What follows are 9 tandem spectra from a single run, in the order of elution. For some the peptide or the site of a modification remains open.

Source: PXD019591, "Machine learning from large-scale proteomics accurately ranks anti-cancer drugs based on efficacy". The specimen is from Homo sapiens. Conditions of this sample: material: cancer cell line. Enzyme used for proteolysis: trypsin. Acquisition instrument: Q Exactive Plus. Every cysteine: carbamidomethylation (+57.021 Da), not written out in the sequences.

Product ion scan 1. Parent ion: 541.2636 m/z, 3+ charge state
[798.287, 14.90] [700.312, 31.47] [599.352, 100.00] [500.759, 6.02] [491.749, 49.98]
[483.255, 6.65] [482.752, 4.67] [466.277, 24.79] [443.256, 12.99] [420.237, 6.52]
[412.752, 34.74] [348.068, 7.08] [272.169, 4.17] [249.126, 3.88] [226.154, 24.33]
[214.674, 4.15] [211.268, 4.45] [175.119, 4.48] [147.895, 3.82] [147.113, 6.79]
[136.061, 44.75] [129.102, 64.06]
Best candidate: KGS[+79.9663]VCADPKPQQVK
Certainty: 60%
Peak assignments: 147.113 (y1); 599.352 (y5); 412.752 (y7 2+); 798.287 (b7); 129.102 (y1-H2O); 700.312 (b7-H3PO4); 226.154 (int(PK))

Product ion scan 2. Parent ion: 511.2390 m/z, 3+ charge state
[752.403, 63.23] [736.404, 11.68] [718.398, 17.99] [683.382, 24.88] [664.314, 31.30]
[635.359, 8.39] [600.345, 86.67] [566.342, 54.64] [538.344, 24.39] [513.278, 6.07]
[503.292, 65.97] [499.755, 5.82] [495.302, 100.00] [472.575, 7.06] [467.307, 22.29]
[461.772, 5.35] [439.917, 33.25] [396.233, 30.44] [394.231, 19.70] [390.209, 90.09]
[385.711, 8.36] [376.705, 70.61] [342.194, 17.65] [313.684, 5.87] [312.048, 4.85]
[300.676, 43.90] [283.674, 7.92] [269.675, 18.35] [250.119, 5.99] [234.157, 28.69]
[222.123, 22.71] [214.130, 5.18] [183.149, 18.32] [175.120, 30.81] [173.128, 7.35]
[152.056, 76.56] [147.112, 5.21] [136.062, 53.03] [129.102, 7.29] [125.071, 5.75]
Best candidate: GRLS[+79.9663]VAST[+79.9663]PISQR
Certainty: 98%
PTMs: phosphorylation on S4 and phosphorylation on T8 | Theoretical neutral mass: 1530.6957 Da | Precursor mass error: -0.3 ppm
Peak assignments: 175.120 (y1); 390.209 (y3); 503.292 (y4); 600.345 (y5); 300.676 (y5 2+); 214.130 (b2); 664.314 (b6); 683.382 (y6-H3PO4); 342.194 (y6-H3PO4 2+); 385.711 (y7-H3PO4 2+); 396.233 (b4-H3PO4); 495.302 (b5-H3PO4); 566.342 (b6-H3PO4); 283.674 (b6-H3PO4 2+)

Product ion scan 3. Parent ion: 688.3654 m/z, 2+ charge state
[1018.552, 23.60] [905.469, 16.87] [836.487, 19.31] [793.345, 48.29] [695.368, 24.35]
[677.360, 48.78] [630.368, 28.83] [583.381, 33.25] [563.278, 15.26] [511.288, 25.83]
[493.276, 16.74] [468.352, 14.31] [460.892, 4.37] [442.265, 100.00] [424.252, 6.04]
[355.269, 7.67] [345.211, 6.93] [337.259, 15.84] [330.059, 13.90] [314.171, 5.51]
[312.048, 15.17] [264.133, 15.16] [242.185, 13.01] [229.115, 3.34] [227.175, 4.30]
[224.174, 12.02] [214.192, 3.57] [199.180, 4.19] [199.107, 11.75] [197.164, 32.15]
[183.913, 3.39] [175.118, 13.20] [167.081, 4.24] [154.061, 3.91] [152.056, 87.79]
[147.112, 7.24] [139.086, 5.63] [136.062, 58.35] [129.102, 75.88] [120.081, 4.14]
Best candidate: KLLLDPSS[+79.9663]PPTK
Certainty: 95%
PTMs: phosphorylation on S8 | Theoretical neutral mass: 1374.7160 Da | Precursor mass error: +0.2 ppm
Peak assignments: 147.112 (y1); 345.211 (y3); 442.265 (y4); 793.345 (y7); 242.185 (b2); 355.269 (b3); 468.352 (b4); 583.381 (b5); 129.102 (y1-H2O); 424.252 (y4-H2O); 511.288 (y5-H3PO4); 695.368 (y7-H3PO4); 224.174 (b2-H2O); 337.259 (b3-H2O); 836.487 (b8-H3PO4); 214.192 (a2)

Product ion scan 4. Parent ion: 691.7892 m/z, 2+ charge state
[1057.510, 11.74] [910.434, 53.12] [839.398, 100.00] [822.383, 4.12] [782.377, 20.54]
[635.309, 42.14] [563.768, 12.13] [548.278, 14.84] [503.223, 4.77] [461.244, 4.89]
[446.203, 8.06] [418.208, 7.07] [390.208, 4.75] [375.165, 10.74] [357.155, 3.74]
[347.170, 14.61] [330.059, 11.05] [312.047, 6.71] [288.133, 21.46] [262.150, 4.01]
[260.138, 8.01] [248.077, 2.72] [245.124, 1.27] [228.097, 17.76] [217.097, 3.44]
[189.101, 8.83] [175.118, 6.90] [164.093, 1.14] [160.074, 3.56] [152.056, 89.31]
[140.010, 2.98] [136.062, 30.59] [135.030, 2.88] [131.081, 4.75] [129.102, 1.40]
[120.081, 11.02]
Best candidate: SAS[+79.9663]FAGFSSAQSR
Certainty: 90%
Other candidates: S[+79.9663]ASFAGFSSAQSR (5%)
PTMs: phosphorylation on S3 | Theoretical neutral mass: 1381.5664 Da | Precursor mass error: -1.8 ppm
Peak assignments for the leading candidate: 175.118 (y1); 262.150 (y2); 390.208 (y3); 461.244 (y4); 548.278 (y5); 635.309 (y6); 782.377 (y7); 839.398 (y8); 910.434 (y9); 1057.510 (y10); 245.124 (y2-NH3); 563.768 (y11-H3PO4 2+); 228.097 (b3-H3PO4); 375.165 (b4-H3PO4); 446.203 (b5-H3PO4); 503.223 (b6-H3PO4); 131.081 (a2); 120.081 (imm(F))

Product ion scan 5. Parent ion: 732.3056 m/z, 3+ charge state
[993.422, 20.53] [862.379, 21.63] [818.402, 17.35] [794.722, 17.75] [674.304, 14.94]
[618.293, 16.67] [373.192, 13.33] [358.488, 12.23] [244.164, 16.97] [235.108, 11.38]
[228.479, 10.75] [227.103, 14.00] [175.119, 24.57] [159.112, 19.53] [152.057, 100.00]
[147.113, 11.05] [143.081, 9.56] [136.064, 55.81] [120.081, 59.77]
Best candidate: SVASNQSEMEFS[+79.9663]SLQDMPK
Certainty: 35%
Other candidates: S[+79.9663]VASNQSEMEFSSLQDMPK (25%); SVAS[+79.9663]NQSEMEFSSLQDMPK (15%); SVASNQS[+79.9663]EMEFSSLQDMPK (10%)
Peak assignments for the leading candidate: 147.113 (y1); 244.164 (y2); 618.293 (y5); 818.402 (y7); 674.304 (b7); 159.112 (a2); 120.081 (imm(F))

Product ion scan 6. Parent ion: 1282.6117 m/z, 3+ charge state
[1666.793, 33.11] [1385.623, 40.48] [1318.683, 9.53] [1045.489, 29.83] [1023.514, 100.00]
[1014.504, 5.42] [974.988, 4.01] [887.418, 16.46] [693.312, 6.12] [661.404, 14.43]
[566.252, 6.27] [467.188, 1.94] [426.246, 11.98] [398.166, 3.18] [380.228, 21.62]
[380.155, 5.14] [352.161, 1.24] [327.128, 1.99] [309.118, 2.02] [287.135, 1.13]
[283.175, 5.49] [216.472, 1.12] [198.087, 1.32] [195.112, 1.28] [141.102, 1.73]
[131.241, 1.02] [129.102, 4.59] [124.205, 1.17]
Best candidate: EGGTASVATGPDS[+79.9663]PSPVPLPPGKPALPGADGTPFGCPPGR
Certainty: 40%
Other candidates: EGGTAS[+79.9663]VATGPDSPSPVPLPPGKPALPGADGTPFGCPPGR (10%); EGGTASVAT[+79.9663]GPDSPSPVPLPPGKPALPGADGTPFGCPPGR (5%)
Peak assignments for the leading candidate: 426.246 (y4); 887.418 (y8); 1045.489 (y10); 1385.623 (y14); 693.312 (y14 2+); 1666.793 (y17); 974.988 (y20 2+); 1023.514 (y21 2+); 1318.683 (y27 2+); 1014.504 (y21-H2O 2+); 327.128 (b4-H2O); 398.166 (b5-H2O); 195.112 (int(PP)); 283.175 (int(PGK)); 287.135 (int(GGTA)); 380.228 (int(PPGK))

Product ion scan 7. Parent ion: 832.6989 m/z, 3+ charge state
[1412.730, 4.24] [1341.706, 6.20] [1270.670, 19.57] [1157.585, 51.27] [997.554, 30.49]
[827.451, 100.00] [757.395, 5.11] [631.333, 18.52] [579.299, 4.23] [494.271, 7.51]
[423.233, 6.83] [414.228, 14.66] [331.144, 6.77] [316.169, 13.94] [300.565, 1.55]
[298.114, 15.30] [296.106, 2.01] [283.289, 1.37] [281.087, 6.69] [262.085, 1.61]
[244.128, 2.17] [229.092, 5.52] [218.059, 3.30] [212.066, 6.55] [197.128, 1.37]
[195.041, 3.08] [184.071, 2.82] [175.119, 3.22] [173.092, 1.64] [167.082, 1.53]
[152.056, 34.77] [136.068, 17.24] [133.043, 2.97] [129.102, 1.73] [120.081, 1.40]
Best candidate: NNS[+79.9663]YTCYTAAICGLPVHATFR
Certainty: 70%
Other candidates: NNSYT[+79.9663]CYTAAICGLPVHATFR (15%); NNSY[+79.9663]TCYTAAICGLPVHATFR (10%)
Peak assignments for the leading candidate: 175.119 (y1); 423.233 (y3); 494.271 (y4); 631.333 (y5); 316.169 (y5 2+); 827.451 (y7); 414.228 (y7 2+); 997.554 (y9); 1157.585 (y10); 579.299 (y10 2+); 1270.670 (y11); 1341.706 (y12); 1412.730 (y13); 757.395 (y14 2+); 229.092 (b2); 212.066 (b2-NH3); 298.114 (b3-H3PO4); 173.092 (int(TA)); 197.128 (int(PV)); 218.059 (int(CG)); 244.128 (int(TAA)); 262.085 (int(TC)); 331.144 (int(ICG)); 120.081 (imm(F)); 133.043 (imm(C(cam)))

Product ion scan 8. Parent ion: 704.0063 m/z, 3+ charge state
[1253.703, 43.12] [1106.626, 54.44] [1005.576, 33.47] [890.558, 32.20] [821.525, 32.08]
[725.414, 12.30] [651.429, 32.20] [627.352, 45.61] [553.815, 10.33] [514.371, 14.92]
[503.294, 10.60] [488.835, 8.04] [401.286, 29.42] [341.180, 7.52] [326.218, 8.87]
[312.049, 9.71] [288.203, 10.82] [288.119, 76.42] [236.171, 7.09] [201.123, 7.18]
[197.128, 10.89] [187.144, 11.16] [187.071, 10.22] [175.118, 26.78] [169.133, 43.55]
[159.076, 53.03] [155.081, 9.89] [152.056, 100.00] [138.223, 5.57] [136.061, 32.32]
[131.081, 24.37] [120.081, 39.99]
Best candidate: TGEMSGPVFTDS[+79.9663]GIHIILR
Certainty: 99%
PTMs: phosphorylation on S12 | Theoretical neutral mass: 2108.9966 Da | Precursor mass error: +0.2 ppm
Peak assignments: 175.118 (y1); 288.203 (y2); 401.286 (y3); 514.371 (y4); 651.429 (y5); 326.218 (y5 2+); 159.076 (b2); 288.119 (b3); 890.558 (y8-H3PO4); 1005.576 (y9-H3PO4); 503.294 (y9-H3PO4 2+); 1106.626 (y10-H3PO4); 553.815 (y10-H3PO4 2+); 1253.703 (y11-H3PO4); 627.352 (y11-H3PO4 2+); 725.414 (y13-H3PO4 2+); 131.081 (a2); 155.081 (int(GP)); 169.133 (int(PV-CO)); 187.071 (int(GE)); 197.128 (int(PV)); 341.180 (int(SGPV)); 120.081 (imm(F))

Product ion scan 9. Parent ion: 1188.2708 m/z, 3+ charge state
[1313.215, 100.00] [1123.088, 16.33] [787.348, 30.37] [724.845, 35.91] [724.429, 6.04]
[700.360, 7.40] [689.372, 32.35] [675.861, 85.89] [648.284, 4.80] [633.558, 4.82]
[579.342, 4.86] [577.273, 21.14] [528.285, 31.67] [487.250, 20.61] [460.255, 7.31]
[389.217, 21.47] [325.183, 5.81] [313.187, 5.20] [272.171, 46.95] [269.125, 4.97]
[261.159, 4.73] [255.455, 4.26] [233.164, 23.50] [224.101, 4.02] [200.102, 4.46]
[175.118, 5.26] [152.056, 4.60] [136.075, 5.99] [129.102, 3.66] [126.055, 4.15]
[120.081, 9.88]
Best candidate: FIQASYEPLGISLRPLEAEPPTPPTAPPPGS[+79.9663]PR
Certainty: 90%
PTMs: phosphorylation on S31 | Theoretical neutral mass: 3561.7909 Da | Precursor mass error: -0.1 ppm
Peak assignments: 175.118 (y1); 272.171 (y2); 787.348 (y7); 577.273 (y11 2+); 724.845 (y14 2+); 261.159 (b2); 389.217 (b3); 460.255 (b4); 689.372 (y7-H3PO4); 528.285 (y11-H3PO4 2+); 675.861 (y14-H3PO4 2+); 233.164 (a2); 200.102 (int(QA)); 313.187 (int(IQA)); 120.081 (imm(F)); 136.075 (imm(Y))